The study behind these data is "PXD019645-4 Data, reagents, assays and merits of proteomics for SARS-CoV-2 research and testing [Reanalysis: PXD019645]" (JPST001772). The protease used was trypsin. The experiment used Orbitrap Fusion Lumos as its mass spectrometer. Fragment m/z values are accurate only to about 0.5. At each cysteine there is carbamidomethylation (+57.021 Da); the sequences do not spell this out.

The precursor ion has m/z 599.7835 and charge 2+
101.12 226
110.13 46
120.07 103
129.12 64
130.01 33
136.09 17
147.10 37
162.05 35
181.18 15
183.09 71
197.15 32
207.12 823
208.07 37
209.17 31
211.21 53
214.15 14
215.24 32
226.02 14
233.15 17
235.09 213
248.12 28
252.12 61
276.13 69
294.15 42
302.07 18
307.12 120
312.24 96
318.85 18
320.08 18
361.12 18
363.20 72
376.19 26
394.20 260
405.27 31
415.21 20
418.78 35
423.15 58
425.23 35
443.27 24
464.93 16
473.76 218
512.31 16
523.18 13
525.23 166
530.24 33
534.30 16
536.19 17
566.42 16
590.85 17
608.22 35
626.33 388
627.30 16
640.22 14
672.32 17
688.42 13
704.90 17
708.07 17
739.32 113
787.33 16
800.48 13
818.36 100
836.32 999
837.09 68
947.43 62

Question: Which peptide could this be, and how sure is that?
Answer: SFQPITMSCK [high, 99%]

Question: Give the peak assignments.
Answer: y1 +K = 147.10; y2 +C = 307.12; y3 +S = 394.20; y4 +M = 525.23; y5 +T = 626.33; y6 +I = 739.32; y7 +P = 836.32; y7(2+) = 418.78; b2 +SF = 235.09; b3 +Q = 363.20; y1-H2O = 129.12; y3-H2O = 376.19; y5-H2O = 608.22; y7-H2O = 818.36; y8-NH3 = 947.43; y8-H2O(2+) = 473.76; b4-NH3 = 443.27; a2 = 207.12; immonium F = 120.07; y5 M+1 = 627.30

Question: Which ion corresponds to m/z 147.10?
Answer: m/z 147.10, ion y1, the last residue (K), charge 1+.